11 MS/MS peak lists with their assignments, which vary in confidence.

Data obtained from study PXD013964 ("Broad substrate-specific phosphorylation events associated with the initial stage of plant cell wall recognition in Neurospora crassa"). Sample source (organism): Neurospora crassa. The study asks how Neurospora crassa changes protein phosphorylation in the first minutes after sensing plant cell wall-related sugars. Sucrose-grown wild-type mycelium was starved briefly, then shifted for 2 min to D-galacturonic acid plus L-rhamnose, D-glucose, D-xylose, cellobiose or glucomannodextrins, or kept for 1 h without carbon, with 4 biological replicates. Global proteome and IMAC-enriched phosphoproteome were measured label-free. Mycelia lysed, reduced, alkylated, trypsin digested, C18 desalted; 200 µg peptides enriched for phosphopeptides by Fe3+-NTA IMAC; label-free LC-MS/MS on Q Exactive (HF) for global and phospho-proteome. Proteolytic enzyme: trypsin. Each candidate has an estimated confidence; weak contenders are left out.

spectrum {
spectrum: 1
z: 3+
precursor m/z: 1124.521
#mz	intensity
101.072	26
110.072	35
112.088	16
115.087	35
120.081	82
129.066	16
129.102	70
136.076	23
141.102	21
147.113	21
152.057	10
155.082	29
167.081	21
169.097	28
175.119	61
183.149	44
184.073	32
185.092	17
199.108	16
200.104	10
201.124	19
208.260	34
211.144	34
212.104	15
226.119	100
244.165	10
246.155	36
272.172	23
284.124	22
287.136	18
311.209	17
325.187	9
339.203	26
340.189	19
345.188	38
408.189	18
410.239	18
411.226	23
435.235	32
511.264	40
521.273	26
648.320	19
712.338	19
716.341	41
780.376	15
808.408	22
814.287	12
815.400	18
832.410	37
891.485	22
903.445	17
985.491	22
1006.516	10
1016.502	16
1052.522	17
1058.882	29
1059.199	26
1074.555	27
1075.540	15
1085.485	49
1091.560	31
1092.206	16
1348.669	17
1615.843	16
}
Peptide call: TSRPS[Phospho]PSHT[Phospho]PFKSPSPGIEQAEGSASTLLSR isolated at M+2
Reliability: 25%
Could also be: TSRPS[Phospho]PSHTPFKS[Phospho]PSPGIEQAEGSASTLLSR isolated at M+2 - 20%; TSRPS[Phospho]PSHTPFKSPS[Phospho]PGIEQAEGSASTLLSR isolated at M+2 - 10%; TSRPSPSHT[Phospho]PFKS[Phospho]PSPGIEQAEGSASTLLSR isolated at M+2 - 5%; another sequence or form - 40%
Fragment annotation (top candidate): imm(Q) 101.072; imm(H) 110.072; imm(R-17) 112.088; imm(F) 120.081; y1 175.119; b3 345.188; b5-98 511.264; y16^2 808.408; b8-98 832.410; y9 891.485; y11-17 1074.555; y11 1091.560; y13 1348.669; y16 1615.843

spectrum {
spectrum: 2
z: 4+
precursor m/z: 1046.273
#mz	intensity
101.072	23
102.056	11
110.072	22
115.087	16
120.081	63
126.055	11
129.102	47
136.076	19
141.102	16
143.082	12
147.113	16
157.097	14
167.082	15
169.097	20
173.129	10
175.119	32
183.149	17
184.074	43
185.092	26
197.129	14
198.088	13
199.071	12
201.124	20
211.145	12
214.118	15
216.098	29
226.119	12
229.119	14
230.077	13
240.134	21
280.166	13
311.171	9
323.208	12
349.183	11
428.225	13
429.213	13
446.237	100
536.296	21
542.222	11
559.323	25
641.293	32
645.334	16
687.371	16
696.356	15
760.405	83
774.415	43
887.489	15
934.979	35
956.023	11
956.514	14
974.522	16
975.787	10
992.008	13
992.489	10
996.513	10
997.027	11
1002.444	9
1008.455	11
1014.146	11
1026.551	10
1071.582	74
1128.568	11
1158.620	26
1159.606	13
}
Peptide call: SQS[Phospho]QEVPPKSEPIFYDRLPISVAASSQSPSLSQLPSSR isolated at M+2
Reliability: 55%
Could also be: SQSQEVPPKS[Phospho]EPIFYDRLPISVAASSQSPSLSQLPSSR isolated at M+2 - 20%; another sequence or form - 25%
Fragment annotation (top candidate): imm(Q) 101.072; imm(E) 102.056; int AA-28 115.087; imm(F) 120.081; imm(Y) 136.076; int AA 143.082; int SP-28 157.097; int SP-18 167.082; int IS-28 173.129; y1 175.119; int PI-28 183.149; int SP 185.092; int VP 197.129; b2-18 198.088; b2-17 199.071; int IS 201.124; int PI 211.145; b2 216.098; int EV 229.119; y5^2 280.166; int PPK 323.208; y3 349.183; y4-18 428.225; y4-17 429.213; y4 446.237; y10^2 536.296; b5-98 542.222; y5 559.323; b6-98 641.293; y6 687.371; y7 774.415; y8 887.489; y9-18 956.514; y9 974.522; y10 1071.582; y11 1158.620

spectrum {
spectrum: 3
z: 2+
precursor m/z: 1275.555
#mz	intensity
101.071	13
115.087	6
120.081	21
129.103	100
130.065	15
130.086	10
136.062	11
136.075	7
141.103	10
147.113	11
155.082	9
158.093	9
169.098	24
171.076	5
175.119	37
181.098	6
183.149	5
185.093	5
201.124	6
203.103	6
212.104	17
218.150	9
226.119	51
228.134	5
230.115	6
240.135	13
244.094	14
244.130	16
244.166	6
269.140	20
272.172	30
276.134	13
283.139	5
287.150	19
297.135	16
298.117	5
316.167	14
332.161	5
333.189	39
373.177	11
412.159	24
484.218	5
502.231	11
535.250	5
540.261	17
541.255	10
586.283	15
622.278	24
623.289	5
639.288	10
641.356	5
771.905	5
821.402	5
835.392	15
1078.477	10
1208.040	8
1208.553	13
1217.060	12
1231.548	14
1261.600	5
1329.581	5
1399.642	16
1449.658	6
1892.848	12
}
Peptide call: QWDKPAFETSS[Phospho]LNENVSSDASR isolated at M+2
Reliability: 50%
Could also be: QWDKPAFETS[Phospho]SLNENVSSDASR isolated at M+2 - 30%; QWDKPAFET[Phospho]SSLNENVSSDASR isolated at M+2 - 15%
Taxon: Neurospora crassa
Fragment annotation (top candidate): a1 101.071; imm(F) 120.081; y1-17 158.093; y1 175.119; a2 287.150; b2-18 297.135; b2-17 298.117; int PAF 316.167; y3 333.189; b3-18 412.159; y5 535.250; b4-18 540.261; y6 622.278; y8 835.392; y10 1078.477

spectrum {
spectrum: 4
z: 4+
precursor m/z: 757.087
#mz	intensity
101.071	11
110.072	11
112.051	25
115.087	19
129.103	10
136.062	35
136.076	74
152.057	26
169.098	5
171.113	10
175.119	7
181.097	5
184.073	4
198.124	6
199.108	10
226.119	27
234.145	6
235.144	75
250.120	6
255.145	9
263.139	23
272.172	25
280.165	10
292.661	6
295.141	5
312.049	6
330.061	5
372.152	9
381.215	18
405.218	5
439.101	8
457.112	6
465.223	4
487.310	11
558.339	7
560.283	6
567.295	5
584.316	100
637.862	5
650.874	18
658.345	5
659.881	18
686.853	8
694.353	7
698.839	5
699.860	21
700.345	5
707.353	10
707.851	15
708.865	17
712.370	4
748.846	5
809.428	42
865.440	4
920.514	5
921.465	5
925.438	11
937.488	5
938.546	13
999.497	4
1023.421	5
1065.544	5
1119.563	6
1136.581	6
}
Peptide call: YVTSNS[Phospho]PTS[Phospho]PTTVQQHAQQPQPSQPR isolated at M+1
Reliability: 40%
Could also be: YVTS[Phospho]NSPTS[Phospho]PTTVQQHAQQPQPSQPR isolated at M+1 - 10%; YVTS[Phospho]NS[Phospho]PTSPTTVQQHAQQPQPSQPR isolated at M+1 - 10%; YVTSNS[Phospho]PT[Phospho]SPTTVQQHAQQPQPSQPR isolated at M+1 - 5%; another sequence or form - 35%
Fragment annotation (top candidate): imm(Q) 101.071; imm(H) 110.072; imm(Y) 136.076; int PT-28 171.113; y1 175.119; int PT-18 181.097; int QP-28 198.124; int PT 199.108; int QP 226.119; a2 235.144; y2-17 255.145; b2 263.139; y2 272.172; y5^2 292.661; y7^2 405.218; int QQHA 465.223; y10-17^2 560.283; y5 584.316; y6 712.370; y7 809.428; y15^2 865.440; y8 937.488; y9 1065.544; y10-17 1119.563; y10 1136.581

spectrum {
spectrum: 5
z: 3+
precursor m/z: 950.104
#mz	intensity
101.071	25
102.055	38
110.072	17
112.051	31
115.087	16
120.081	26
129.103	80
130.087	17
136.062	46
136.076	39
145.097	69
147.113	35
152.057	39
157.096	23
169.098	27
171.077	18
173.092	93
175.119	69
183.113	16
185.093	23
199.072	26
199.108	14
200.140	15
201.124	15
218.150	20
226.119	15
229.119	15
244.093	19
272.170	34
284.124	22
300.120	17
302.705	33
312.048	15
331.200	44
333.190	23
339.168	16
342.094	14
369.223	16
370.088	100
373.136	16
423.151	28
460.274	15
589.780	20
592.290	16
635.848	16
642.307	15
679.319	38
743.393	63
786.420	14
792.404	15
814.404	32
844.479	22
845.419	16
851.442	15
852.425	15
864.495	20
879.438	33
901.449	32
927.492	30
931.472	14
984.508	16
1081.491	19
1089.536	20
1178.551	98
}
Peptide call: TASRDTS[Phospho]ILGSTSGQDTGTSTPADLEAK isolated at M+1
Reliability: 35%
Could also be: TAS[Phospho]RDTSILGSTSGQDTGTSTPADLEAK isolated at M+1 - 25%; TASRDT[Phospho]SILGSTSGQDTGTSTPADLEAK isolated at M+1 - 20%; T[Phospho]ASRDTSILGSTSGQDTGTSTPADLEAK isolated at M+1 - 10%
Taxon: Neurospora crassa
Fragment annotation (top candidate): imm(Q) 101.071; imm(E) 102.055; y1-18 129.103; y1-17 130.087; a2 145.097; y1 147.113; b2 173.092; y2-18 200.140; y2-17 201.124; y2 218.150; int PAD 284.124; y4 460.274; y7 743.393; b8-98 814.404; b9-98 927.492; y9 931.472; b10-98 984.508; y11 1089.536

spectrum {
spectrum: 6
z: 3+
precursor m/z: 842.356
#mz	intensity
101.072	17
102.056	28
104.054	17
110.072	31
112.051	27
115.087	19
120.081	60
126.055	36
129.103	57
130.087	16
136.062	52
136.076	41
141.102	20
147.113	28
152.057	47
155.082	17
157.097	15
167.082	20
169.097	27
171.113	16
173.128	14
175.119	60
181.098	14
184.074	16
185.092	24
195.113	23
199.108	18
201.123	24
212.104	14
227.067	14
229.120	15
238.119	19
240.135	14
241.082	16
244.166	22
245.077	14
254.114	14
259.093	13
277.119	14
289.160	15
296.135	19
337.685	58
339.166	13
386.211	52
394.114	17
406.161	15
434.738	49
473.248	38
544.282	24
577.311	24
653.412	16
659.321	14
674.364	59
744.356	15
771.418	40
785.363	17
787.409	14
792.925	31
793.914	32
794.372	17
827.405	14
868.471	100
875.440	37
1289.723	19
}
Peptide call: S[Phospho]PSVNTFSTVS[Phospho]SGGGMPPPPAAYR isolated at M+1
Reliability: 15%
Could also be: S[Phospho]PSVNTFSTVSS[Phospho]GGGMPPPPAAYR isolated at M+1 - 10%; SPS[Phospho]VNTFSTVS[Phospho]SGGGMPPPPAAYR isolated at M+1 - 5%; S[Phospho]PSVNT[Phospho]FSTVSSGGGMPPPPAAYR isolated at M+1 - 5%; another sequence or form - 65%
Fragment annotation (top candidate): imm(M) 104.054; imm(F) 120.081; imm(Y) 136.076; b2-98 167.082; y1 175.119; int PAA 240.135; b3-98 254.114; y5^2 289.160; y6^2 337.685; y7^2 386.211; y8^2 434.738; y5 577.311; y6 674.364; y7 771.418; y8 868.471

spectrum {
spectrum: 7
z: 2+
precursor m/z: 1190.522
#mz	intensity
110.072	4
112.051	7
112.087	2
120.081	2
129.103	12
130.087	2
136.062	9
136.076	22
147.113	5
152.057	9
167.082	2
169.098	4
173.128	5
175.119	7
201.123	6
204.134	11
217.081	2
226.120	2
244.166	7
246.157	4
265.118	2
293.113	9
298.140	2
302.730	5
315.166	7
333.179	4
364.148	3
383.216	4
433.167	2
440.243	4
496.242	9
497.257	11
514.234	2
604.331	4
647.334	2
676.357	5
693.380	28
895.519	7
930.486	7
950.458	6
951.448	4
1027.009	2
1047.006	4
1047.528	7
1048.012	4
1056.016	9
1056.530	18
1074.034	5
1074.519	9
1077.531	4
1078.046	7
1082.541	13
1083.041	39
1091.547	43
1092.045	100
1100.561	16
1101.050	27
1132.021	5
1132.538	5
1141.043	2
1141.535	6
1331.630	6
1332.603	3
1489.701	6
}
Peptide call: SLYEASPGGERTT[Phospho]PNGSVYEGK isolated at M+1
Reliability: 45%
Could also be: SLYEASPGGERT[Phospho]TPNGSVYEGK isolated at M+1 - 20%; SLYEAS[Phospho]PGGERTTPN[Deamidated]GSVYEGK - 10%; another sequence or form - 25%
Fragment annotation (top candidate): imm(R-17) 112.087; y1-18 129.103; y1-17 130.087; imm(Y) 136.076; y1 147.113; a2 173.128; b2 201.123; y2 204.134; y3-18 315.166; y3 333.179; y4 496.242; y9 950.458; parent-98^2 1141.043; parent-98^2 13C 1141.535; b13-98 1331.630

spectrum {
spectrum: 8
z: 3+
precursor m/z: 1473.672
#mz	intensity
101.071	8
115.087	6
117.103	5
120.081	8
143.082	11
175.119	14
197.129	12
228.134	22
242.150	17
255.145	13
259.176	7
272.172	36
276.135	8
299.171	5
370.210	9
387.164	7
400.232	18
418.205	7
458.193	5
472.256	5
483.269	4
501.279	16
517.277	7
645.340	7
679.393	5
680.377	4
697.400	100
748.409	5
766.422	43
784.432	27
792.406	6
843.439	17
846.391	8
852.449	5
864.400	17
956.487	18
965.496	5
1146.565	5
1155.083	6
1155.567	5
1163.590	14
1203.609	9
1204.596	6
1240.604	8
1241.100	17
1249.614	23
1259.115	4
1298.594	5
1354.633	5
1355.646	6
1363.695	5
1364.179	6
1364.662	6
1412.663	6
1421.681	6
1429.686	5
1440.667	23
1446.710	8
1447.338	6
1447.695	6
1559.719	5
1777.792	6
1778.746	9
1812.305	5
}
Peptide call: AAVQFGAFSLNEEDDIDGDREEPETRPQPPQDS[Phospho]PVTQPR isolated at M+1
Reliability: 98%
Mods: phosphorylation on S33; Bonds covered: 15 of 38; Taxon: Neurospora crassa
Fragment annotation: imm(Q) 101.071; a2 115.087; imm(F) 120.081; b2 143.082; y1 175.119; int PV 197.129; int VQ 228.134; b3 242.150; y2-17 255.145; y2 272.172; int QF 276.135; int AVQ 299.171; b4 370.210; y3 400.232; y4-18 483.269; y4 501.279; b5 517.277; b7 645.340; y6-18 679.393; y6-17 680.377; y6 697.400; y7-98 766.422; b8 792.406; y15-98^2 843.439; y7-18 846.391; y7 864.400; y17-98^2 956.487; y20-98^2 1163.590; y11-98 1203.609; y22-98^2 1249.614; y22^2 1298.594; b13 1364.662; y24^2 1412.663; parent-98^3 1440.667; b32^2 1777.792; b33-98^2 1812.305

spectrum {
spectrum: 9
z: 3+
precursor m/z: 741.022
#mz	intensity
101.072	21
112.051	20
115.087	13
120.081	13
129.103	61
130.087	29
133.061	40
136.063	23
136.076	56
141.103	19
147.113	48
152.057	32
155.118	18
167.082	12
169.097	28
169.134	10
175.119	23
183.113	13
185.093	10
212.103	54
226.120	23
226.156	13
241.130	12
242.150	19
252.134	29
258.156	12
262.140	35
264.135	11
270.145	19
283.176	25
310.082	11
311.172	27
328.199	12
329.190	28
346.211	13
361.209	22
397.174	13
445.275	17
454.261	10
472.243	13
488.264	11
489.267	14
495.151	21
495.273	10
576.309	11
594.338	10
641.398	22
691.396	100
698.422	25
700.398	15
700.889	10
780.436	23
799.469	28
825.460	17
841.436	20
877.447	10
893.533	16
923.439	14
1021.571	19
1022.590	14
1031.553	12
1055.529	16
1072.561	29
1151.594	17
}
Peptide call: RKTSTS[Phospho]S[Phospho]LPATMTGPVVQAK isolated at M+1
Reliability: 20%
Could also be: RKTS[Phospho]TSS[Phospho]LPATMTGPVVQAK isolated at M+1 - 20%; RKTST[Phospho]SS[Phospho]LPATMTGPVVQAK isolated at M+1 - 10%; RKT[Phospho]STSS[Phospho]LPATMTGPVVQAK isolated at M+1 - 10%; another sequence or form - 40%
Fragment annotation (top candidate): imm(Q) 101.072; y1-18 129.103; y1-17 130.087; y1 147.113; y3-18 328.199; y3 346.211; y4 445.275; y6 641.398; y7 698.422; y8 799.469; b8-98 923.439; y10 1031.553

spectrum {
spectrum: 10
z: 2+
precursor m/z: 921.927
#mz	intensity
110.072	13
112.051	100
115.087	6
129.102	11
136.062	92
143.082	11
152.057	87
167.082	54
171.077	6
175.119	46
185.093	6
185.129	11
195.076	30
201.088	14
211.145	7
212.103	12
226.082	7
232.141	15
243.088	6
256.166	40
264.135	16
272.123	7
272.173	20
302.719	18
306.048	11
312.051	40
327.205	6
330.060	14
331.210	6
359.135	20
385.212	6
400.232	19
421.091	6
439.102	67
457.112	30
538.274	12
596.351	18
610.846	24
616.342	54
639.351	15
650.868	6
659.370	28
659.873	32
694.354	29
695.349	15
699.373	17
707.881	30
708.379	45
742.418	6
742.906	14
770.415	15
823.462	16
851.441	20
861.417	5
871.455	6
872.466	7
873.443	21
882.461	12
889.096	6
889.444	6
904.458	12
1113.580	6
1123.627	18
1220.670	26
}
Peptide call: AALAESSGNATAT[Phospho]PSTVGR isolated at M+2
Reliability: 75%
Could also be: another sequence or form - 25%
Fragment annotation: a2 115.087; b2 143.082; y1 175.119; y2 232.141; b3 256.166; b4 327.205; y3 331.210; y6 616.342; y8-98 770.415

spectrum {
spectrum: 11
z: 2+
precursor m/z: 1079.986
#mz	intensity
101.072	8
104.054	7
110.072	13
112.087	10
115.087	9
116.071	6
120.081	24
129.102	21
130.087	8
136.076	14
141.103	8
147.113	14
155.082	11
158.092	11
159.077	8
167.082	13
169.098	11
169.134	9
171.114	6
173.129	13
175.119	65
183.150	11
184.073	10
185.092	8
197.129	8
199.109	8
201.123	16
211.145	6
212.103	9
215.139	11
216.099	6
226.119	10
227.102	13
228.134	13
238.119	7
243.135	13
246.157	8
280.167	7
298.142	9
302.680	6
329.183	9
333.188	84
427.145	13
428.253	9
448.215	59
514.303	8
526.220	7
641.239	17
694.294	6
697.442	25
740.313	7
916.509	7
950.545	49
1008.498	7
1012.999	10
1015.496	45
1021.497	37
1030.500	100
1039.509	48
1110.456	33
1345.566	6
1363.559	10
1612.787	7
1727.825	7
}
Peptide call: SLAGVLRPSS[Phospho]PTSMMDDSAR isolated at M+1
Reliability: 85%
Could also be: SLAGVLRPS[Phospho]SPTSMMDDSAR isolated at M+1 - 15%
Mods: phosphorylation on S10; Bonds covered: 10 of 19; Taxon: Neurospora crassa
Fragment annotation (top candidate): imm(M) 104.054; imm(R-17) 112.087; y1-17 158.092; int SA 159.077; int PS-18 167.082; int PT-28 171.114; a2 173.129; y1 175.119; int PS 185.092; int PT 199.109; b2 201.123; int AGV 228.134; y2 246.157; b4 329.183; y3 333.188; b5 428.253; y4 448.215; y6 694.294; b7 697.442; b10-98 950.545; parent-98^2 1030.500; y10 1110.456; y13-98 1363.559; b16-98 1612.787; b17-98 1727.825